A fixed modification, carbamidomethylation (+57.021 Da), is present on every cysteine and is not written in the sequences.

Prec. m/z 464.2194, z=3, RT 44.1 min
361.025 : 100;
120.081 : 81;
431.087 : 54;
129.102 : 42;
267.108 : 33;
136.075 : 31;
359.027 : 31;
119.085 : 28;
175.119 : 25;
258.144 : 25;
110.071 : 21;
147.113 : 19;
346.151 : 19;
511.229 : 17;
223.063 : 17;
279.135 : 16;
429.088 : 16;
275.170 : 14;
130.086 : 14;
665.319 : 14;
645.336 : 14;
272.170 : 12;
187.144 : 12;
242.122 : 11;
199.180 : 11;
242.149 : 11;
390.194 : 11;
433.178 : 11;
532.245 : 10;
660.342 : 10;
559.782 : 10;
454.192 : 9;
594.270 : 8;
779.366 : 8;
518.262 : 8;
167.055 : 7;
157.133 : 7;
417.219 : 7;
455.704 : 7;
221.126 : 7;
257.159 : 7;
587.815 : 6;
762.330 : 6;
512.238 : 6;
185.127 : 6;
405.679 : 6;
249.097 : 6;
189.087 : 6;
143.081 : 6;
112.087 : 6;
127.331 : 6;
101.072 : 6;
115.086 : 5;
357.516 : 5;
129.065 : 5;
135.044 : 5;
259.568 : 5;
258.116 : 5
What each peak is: 147.113 [y1 +K], 275.170 [y2 +Q], 390.194 [y3 +D], 518.262 [y4 +Q], 665.319 [y5 +F], 779.366 [y6 +N], 267.108 [b2 +HE], 511.229 [b4 +PF], 129.102 [y1-H2O], 130.086 [y1-NH3], 257.159 [y2-H2O], 258.144 [y2-NH3], 249.097 [b2-H2O], 346.151 [b3-H2O], 594.270 [b5-H2O], 101.072 [imm. Q], 110.071 [imm. H], 120.081 [imm. F]
Candidate sequences:
1. HEPFTNFQDQK - confident
Modified residues: none
Formula: C62H87N17O20
Calculated mass: 1389.6313 Da
Share of listed intensity explained: 39%
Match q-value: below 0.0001
Taxon: Bacillus atrophaeus
Precursor neutral mass: 1389.636 Da

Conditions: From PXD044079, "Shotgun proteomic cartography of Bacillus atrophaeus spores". The sample derives from Bacillus atrophaeus ATCC 9372. enzyme=trypsin. Instrument: Q Exactive HF.